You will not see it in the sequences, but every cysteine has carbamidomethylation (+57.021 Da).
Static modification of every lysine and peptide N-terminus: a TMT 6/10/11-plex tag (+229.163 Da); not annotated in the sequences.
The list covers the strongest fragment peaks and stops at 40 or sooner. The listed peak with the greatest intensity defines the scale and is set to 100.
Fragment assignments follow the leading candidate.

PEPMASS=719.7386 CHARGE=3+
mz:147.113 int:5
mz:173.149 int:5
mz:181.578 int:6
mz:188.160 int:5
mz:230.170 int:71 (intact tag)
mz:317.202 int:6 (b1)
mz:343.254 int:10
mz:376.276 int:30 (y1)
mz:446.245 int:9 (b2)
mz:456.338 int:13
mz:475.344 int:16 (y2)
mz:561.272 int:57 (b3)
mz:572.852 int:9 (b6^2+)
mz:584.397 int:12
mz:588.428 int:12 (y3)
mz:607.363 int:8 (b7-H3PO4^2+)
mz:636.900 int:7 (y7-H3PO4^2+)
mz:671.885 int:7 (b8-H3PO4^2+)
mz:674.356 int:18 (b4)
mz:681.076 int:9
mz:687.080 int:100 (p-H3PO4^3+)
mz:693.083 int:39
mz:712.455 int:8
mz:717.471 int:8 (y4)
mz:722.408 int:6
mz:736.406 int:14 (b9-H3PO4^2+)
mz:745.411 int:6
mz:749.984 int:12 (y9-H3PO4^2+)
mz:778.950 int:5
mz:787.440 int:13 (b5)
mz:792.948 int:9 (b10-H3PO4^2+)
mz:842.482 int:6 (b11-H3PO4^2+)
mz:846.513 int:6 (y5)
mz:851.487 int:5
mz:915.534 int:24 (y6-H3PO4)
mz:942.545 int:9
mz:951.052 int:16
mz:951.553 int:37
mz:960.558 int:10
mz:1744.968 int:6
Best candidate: SEDIIKS(+79.97)EEIVK - confident
PTMs: phosphorylation on S7
Formula: C84[13C]12H165N17[15N]3O32P
Calculated mass: 2156.1950 Da
Precursor mass error: -0.5 ppm
Intensity explained: 68%
Cleavages seen: 11 of 11
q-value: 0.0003

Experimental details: Sample source (organism): Plasmodium falciparum 3D7. Experimental condition: strain: 3D7 DiCre PP7-HA:loxP; material: schizonts (saponin-lysed parasite pellet); medium: RPMI 1640 with Albumax II in human erythrocytes; extract: SMOAC phosphopeptide enrichment, basic reversed-phase fractionation; tmt channels: vehicle (DMSO) vs rapamycin-induced PP7 disruption, 5 each; fraction: fraction 4. Proteins were proteolysed with trypsin. Data were collected with HCD fragmentation on Orbitrap Eclipse.